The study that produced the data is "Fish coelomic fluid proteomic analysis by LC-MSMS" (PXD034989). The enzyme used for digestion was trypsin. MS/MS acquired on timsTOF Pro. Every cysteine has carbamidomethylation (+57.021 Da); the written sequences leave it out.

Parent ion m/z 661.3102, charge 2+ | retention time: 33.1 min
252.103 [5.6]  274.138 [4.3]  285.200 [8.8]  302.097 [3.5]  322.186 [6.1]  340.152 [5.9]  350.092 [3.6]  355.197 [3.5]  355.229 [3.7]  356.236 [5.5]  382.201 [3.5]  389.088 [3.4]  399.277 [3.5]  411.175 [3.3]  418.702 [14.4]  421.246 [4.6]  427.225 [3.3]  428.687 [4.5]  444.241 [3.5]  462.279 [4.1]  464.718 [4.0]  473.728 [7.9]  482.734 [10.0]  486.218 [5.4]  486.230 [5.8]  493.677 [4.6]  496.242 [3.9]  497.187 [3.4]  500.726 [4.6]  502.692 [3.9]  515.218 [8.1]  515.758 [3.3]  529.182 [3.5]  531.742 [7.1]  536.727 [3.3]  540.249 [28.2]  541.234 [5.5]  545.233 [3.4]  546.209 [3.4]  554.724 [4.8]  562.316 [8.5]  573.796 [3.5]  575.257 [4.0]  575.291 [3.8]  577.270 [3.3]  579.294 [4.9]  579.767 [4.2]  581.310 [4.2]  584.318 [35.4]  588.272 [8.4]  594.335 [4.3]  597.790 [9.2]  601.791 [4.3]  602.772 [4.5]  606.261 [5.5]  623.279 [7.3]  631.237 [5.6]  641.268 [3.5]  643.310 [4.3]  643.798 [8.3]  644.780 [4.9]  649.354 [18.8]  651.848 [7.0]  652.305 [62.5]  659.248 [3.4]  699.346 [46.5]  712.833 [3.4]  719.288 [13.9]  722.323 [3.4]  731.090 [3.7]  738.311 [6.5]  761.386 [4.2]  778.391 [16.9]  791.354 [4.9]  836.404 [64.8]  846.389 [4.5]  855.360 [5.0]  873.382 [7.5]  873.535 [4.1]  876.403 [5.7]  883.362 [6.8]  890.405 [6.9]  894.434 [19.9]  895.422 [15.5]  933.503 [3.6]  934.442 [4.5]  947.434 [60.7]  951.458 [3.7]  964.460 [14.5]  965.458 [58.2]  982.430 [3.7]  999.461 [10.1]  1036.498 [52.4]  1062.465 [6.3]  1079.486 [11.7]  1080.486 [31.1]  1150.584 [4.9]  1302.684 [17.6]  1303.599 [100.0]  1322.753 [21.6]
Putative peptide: EIDQHDYVFR - very strong
Mods: none | Theoretical neutral mass: 1320.6099 Da | Intensity explained: 38% | Bond coverage: 6 of 9 | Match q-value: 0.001 | Measured neutral mass: 1320.606 Da | Residues whose order the peaks leave open: E1-I2, Y7-V8, F9-R10
Interpreted peaks: 322.186 is y2; 340.152 is b3-H2O; 418.702 is y6++; 473.728 is y7-H2O++; 482.734 is y7++; 486.218 is b4; 500.726 is b8++; 531.742 is y8-NH3++; 540.249 is y8++; 584.318 is y4; 588.272 is y9-NH3++; 623.279 is b5; 652.305 is precursor-H2O++; 699.346 is y5; 738.311 is b6; 836.404 is y6; 883.362 is b7-H2O; 947.434 is y7-NH3; 964.460 is y7; 982.430 is b8-H2O; 1062.465 is y8-NH3; 1079.486 is y8